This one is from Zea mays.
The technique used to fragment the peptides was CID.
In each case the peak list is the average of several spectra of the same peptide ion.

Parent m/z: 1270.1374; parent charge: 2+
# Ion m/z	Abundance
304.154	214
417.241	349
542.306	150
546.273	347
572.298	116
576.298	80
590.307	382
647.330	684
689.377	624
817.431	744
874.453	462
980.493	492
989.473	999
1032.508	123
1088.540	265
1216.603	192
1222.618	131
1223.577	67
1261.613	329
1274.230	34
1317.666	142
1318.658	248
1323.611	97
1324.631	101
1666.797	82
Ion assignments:
989.473 y8
817.431 b7
647.330 y5
689.377 b6
980.493 b8
874.453 y7
590.307 b5
417.241 y3
546.273 y4
1261.613 parent-NH3²⁺
1088.540 y9
304.154 y2
1216.603 y10
1317.666 y11
1222.618 b10
572.298 b5-H2O
1324.631 b11 13C
1323.611 b11
Leading candidate: LFSELVQYNQTQVDNITELER
Assignment confidence: 0.99
Lower-ranked matches: nothing close
PTMs: none
Chemical formula: C111H175N29O39
Calculated monoisotopic mass: 2538.2602 Da
Order taken from the database: L1-L5, N9-Q10, N15-I16, E20-R21